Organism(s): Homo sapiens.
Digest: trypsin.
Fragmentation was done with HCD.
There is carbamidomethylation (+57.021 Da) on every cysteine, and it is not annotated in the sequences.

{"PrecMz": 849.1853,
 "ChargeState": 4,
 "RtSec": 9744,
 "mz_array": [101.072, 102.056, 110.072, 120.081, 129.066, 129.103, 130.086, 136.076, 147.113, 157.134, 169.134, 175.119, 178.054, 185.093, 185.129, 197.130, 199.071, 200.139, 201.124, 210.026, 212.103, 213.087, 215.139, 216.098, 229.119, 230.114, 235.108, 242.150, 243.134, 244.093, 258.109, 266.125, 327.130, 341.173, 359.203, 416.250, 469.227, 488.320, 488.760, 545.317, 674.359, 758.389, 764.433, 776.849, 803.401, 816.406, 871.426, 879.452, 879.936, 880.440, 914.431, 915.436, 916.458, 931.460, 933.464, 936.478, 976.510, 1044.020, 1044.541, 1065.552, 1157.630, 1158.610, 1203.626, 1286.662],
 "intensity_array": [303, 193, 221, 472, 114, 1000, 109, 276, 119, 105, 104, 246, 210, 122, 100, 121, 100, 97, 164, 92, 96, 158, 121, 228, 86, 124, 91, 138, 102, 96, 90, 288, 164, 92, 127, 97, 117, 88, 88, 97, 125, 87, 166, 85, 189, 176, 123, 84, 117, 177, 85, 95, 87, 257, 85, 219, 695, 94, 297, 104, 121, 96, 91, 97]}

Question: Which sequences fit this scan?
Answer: SSKLTKDFSALESQLQDTQELLQEENRQK
Reliability: 0.99

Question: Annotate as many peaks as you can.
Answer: immonium Q (101.072), immonium E (102.056), immonium F (120.081), y1-18 (129.103), y1-17 (130.086), y1 (147.113), b4 (416.250), b9-18^2 (488.760), y4 (545.317), y5 (674.359), y12^2 (758.389), y6 (803.401), y14-17^2 (871.426), y14^2 (879.936), y14^2 iso1 (880.440), y7-17 (914.431), y7-17 iso1 (915.436), y7 (931.460), y15^2 (936.478), b9-18 (976.510), y17^2 (1044.020), y8 (1044.541), b10 (1065.552), y9 (1157.630), y10 (1286.662)

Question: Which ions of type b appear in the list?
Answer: b4 and b10.

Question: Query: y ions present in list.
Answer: y1, y4, y5, y6, y7, y8, y9, y10, y12, y14, y15 and y17.

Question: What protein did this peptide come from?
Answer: Myosin-9 (MYH9, P35579), residues 1296 to 1324.